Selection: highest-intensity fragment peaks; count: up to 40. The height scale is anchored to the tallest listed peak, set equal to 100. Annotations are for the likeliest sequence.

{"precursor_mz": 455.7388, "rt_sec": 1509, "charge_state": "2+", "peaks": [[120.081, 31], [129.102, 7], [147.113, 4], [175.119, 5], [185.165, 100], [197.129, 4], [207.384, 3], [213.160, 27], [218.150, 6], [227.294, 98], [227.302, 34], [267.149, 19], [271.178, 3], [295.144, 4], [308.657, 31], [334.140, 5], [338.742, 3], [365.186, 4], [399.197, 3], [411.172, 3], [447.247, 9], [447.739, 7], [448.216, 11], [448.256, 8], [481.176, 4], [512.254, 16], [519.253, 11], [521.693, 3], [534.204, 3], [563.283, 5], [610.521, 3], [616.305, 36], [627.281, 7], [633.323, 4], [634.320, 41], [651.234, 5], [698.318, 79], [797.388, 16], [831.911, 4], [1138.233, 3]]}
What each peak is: 120.081 = F immonium, 129.102 = y1-H2O, 147.113 = y1, 185.165 = a2, 213.160 = b2, 218.150 = y2, 334.140 = int(ADF), 365.186 = y3, 399.197 = y7++, 448.256 = y4-CH4SO, 481.176 = int(ADFM(ox)), 512.254 = y4, 563.283 = y5-CH4SO, 627.281 = y5, 634.320 = y6-CH4SO, 698.318 = y6, 797.388 = y7
Assignment: LVADFM(ox)AK
Confidence: 99%
Molecular formula: C41H67N9O12S; Calculated mass: 909.4630 Da; Mass error: +0.1 ppm; Explained intensity: 54%; Cleavages seen: 7 of 7; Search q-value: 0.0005; Precursor neutral mass: 909.463 Da; Residues the ladder does not order: none

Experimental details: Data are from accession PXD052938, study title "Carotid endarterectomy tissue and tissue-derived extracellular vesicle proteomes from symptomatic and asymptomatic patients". Derived from Homo sapiens. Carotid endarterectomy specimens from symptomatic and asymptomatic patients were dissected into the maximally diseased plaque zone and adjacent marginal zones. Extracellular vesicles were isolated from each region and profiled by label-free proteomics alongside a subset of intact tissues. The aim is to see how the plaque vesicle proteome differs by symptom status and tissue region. Proteins were subjected to digestion with trypsin. The peptide ions were fragmented by HCD; the mass spectrometer was Orbitrap Exploris 480.